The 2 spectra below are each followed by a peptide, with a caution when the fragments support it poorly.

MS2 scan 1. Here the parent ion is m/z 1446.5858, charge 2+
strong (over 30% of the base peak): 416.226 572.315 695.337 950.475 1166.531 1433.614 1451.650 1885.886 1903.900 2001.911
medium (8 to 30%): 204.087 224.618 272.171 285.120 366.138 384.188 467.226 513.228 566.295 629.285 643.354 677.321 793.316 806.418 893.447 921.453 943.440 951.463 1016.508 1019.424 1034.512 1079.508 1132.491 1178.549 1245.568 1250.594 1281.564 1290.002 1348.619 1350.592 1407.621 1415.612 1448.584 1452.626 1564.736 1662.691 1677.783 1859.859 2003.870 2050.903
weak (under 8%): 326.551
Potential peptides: {"TNS(ph)VES(ph)LPELLTS(ph)DSEGSYAGVGSPR": "60%", "T(ph)NSVES(ph)LPELLTS(ph)DSEGSYAGVGSPR": "35%"}
Positional isomers that this scan does not fully resolve.
Protein match: Inhibitor of Bruton tyrosine kinase (IBTK, Q9P2D0)
Protein's organism: Homo sapiens
Fragment matches under the best match:
- 1903.900: y19-H3PO4+
- 416.226: y4+
- 572.315: y6+
- 1166.531: y12+
- 2001.911: y19+
- 1451.650: y15-H3PO4+
- 950.475: y10+
- 1350.592: y14-H3PO4+
- 272.171: y2+
- 1281.564: y13+
- 643.354: y7+
- 384.188: b4-H3PO4+
- 806.418: y8+
- 1677.783: y17-H3PO4+
- 1662.691: y16+
- 1564.736: y16-H3PO4+
- 793.316: b7-H3PO4+
- 285.120: b3-H3PO4+
- 1132.491: b10-H3PO4+
- 1448.584: y14+
- 893.447: y9+
- 513.228: b5-H3PO4+
- 1019.424: b9-H3PO4+
- 1079.508: y11+
- 1245.568: b11-H3PO4+

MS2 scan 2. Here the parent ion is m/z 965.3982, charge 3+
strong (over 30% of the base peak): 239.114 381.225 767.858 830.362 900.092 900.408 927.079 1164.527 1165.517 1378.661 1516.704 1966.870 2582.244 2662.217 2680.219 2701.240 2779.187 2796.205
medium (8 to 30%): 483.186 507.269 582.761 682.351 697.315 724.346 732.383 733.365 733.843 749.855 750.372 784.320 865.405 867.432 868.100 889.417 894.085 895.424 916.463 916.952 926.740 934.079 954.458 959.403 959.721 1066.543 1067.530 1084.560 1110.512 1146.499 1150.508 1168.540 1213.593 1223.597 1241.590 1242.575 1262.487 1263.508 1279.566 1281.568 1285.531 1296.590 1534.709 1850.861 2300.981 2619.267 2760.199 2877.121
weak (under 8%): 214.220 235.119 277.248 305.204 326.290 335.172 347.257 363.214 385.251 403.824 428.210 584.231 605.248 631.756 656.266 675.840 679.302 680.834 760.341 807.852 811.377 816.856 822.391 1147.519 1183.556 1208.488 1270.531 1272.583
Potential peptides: {"HTEDTISVASSLHSS(ph)PPAS(ph)PQGS(ph)PHK": "55%", "HTEDTISVAS(ph)SLHSSPPAS(ph)PQGS(ph)PHK": "15%", "HTEDTISVASSLHS(ph)SPPAS(ph)PQGS(ph)PHK": "10%", "HTEDTISVASS(ph)LHSSPPAS(ph)PQGS(ph)PHK": "5%"}
Positional isomers that this scan does not fully resolve.
Protein match: Rap guanine nucleotide exchange factor 6 (RAPGEF6, Q8TEU7)
Protein's organism: Homo sapiens
Fragment matches under the best match:
- 767.858: b15-H3PO4++
- 1378.661: b13+
- 239.114: b2+
- 830.362: y7+
- 1966.870: b19-H3PO4+
- 381.225: y3+
- 1164.527: y11-H3PO4+
- 1223.597: b12-H2O+
- 1262.487: y11+
- 1110.512: b11-H2O+
- 1534.709: b15-H3PO4+
- 1241.590: b12+
- 732.383: y7-H3PO4+
- 959.403: parent-H2O+++
- 483.186: b4+
- 954.458: b9+
- 507.269: y5-H3PO4+
- 697.315: b6+
- 959.721: parent-NH3+++
- 865.405: b8-H2O+
- 724.346: b14-H2O++
- 582.761: y11-H3PO4++
- 1279.566: y24-H3PO4++
- 1208.488: b23-H3PO4++
- 807.852: b15-H2O++
- 631.756: y11++
- 816.856: b15++
- 679.302: b6-H2O+
- 584.231: b5+
- 680.834: b13-H2O++
- 605.248: y5+
- 363.214: y3-H2O+

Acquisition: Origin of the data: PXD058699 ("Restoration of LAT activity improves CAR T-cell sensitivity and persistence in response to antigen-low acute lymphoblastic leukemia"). The sample was sourced from Homo sapiens. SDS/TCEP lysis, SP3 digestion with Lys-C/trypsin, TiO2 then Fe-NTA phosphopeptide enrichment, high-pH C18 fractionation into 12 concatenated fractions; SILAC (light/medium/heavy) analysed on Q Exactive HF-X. Peptides were produced with trypsin as the protease. Instrument of acquisition: Q Exactive HF-X. These are deconvoluted peaks, so an ion of higher charge, the precursor included, can appear at its 1+ m/z.